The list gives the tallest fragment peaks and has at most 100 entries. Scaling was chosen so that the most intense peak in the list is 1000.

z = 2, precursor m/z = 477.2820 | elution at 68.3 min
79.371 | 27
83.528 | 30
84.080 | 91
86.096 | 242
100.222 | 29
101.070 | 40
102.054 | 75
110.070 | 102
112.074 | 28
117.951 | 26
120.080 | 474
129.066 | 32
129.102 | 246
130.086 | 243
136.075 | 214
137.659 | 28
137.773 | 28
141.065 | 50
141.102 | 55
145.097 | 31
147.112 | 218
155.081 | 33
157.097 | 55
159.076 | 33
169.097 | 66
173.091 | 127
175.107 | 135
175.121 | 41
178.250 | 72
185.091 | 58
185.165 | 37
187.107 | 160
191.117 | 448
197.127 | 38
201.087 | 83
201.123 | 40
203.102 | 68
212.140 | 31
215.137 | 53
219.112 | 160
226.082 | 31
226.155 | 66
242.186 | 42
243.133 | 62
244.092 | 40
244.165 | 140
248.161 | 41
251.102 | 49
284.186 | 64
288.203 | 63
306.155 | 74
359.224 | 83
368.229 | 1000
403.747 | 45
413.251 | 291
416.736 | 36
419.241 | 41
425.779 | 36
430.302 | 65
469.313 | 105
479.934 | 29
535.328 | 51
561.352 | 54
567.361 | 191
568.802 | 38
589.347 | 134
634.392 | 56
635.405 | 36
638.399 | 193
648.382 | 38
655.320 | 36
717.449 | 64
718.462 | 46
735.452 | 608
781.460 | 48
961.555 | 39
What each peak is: 147.11 = y1 +K, 430.30 = y4 +LGL, 567.36 = y5 +H, 284.19 = y5²⁺, 638.40 = y6 +A, 735.45 = y7 +P, 368.23 = y7²⁺, 403.75 = y8²⁺ +A, 219.11 = b2 +FA, 129.10 = y1-H2O, 130.09 = y1-NH3, 242.19 = y2-H2O, 191.12 = a2, 141.10 = int. AP-CO, 169.10 = int. AP, 306.16 = int. PAH, 419.24 = int. PAHL, 589.35 = int. PAHLGL, 84.08 = immonium K-NH3, 86.10 = immonium L/I, 110.07 = immonium H, 120.08 = immonium F
Peptide: FAPAHLGLK, 0.99
Formula: C46H72N12O10 | Calculated monoisotopic mass: 952.5494 Da | Mass error: +0.0 ppm | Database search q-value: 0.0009 | Precursor neutral mass: 952.549 Da

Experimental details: Sample conditions: organism: Saccharomyces cerevisiae. Protein cleavage by trypsin. MS2 fragmentation method: HCD.